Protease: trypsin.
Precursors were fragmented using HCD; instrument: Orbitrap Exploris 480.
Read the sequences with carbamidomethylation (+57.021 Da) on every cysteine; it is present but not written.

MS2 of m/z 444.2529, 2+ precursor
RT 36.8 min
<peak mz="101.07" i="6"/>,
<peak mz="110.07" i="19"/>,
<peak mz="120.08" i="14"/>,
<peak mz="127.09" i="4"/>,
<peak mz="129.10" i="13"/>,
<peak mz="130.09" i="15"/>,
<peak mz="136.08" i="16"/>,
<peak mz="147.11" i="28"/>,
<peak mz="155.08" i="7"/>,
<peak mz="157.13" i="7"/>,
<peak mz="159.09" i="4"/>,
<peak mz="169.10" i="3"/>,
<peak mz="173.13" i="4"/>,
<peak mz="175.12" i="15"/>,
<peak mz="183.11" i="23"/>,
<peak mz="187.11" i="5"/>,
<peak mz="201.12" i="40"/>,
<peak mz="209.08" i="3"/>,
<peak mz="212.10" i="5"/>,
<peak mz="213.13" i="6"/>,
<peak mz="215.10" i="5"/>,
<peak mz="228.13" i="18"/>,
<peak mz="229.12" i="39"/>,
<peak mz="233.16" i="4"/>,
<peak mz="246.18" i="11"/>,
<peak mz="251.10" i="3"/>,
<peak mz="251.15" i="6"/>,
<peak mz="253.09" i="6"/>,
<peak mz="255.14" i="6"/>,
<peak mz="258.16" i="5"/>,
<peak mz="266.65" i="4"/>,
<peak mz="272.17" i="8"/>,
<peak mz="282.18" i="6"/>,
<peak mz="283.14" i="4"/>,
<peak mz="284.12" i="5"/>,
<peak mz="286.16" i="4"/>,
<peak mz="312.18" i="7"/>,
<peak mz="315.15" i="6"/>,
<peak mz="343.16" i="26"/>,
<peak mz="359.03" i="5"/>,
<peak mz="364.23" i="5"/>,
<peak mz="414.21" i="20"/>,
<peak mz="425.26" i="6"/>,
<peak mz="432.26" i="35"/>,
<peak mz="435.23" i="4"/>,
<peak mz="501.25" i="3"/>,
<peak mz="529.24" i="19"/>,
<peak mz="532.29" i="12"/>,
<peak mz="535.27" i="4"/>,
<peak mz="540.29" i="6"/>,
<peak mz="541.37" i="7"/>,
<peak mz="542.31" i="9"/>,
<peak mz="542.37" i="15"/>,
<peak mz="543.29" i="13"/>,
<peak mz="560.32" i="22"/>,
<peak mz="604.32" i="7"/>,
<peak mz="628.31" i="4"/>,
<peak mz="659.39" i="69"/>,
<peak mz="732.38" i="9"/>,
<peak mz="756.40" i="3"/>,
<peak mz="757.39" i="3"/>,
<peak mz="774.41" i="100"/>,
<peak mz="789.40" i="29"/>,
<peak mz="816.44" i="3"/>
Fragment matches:
147.11  y1
246.18  y2
432.26  y3
560.32  y4
659.39  y5
774.41  y6
229.12  b2
129.10  y1-H2O
130.09  y1-NH3
542.31  y4-H2O
543.29  y4-NH3
756.40  y6-H2O
757.39  y6-NH3
201.12  a2
187.11  internal-DV-CO
215.10  internal-DV
228.13  internal-VQ
258.16  internal-WV-CO
286.16  internal-WV
315.15  internal-QW
343.16  internal-DVQ
414.21  internal-VQW
529.24  internal-DVQW
101.07  immonium Q
159.09  immonium W
Best match: LDVQWVK (prob. 99%)
Modifications: none
Theoretical neutral mass: 886.4913 Da
Precursor error: -0.0 ppm
Intensity explained: 63%
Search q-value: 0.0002
Precursor neutral mass: 886.491 Da